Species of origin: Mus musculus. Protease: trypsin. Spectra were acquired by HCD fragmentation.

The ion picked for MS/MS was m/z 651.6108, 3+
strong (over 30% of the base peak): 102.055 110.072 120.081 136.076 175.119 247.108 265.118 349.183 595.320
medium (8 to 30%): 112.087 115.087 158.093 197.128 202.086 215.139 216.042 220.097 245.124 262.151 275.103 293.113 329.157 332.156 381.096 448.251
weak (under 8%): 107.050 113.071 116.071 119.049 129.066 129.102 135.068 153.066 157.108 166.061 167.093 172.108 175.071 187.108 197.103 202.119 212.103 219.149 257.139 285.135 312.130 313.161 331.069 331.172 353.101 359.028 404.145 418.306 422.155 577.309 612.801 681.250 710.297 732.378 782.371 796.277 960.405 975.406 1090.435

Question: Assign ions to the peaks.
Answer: 175.119 = y1; 262.151 = y2; 349.183 = y3; 448.251 = y4; 595.320 = y5; 732.378 = y6; 975.406 = y7; 1090.435 = y8; 293.113 = b2; 422.155 = b3; 157.108 = y1-H2O; 158.093 = y1-NH3; 245.124 = y2-NH3; 331.172 = y3-H2O; 332.156 = y3-NH3; 577.309 = y5-H2O; 275.103 = b2-H2O; 404.145 = b3-H2O; 960.405 = b8-H2O; 102.055 = a1; 265.118 = a2; 175.071 = int SS; 187.108 = int VS; 257.139 = int HF-CO; 285.135 = int HF; 329.157 = int DGR; 353.101 = int Y(+79.97)H-CO; 381.096 = int Y(+79.97)H; 110.072 = H immonium; 112.087 = R-NH3 immonium; 120.081 = F immonium; 136.076 = Y immonium; 216.042 = Y(ph) immonium

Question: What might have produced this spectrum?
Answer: EYEIDGRDY(+79.97)HFVSSR
Match confidence: very strong

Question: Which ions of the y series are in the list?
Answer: y1, y2, y3, y4, y5, y6, y7 and y8.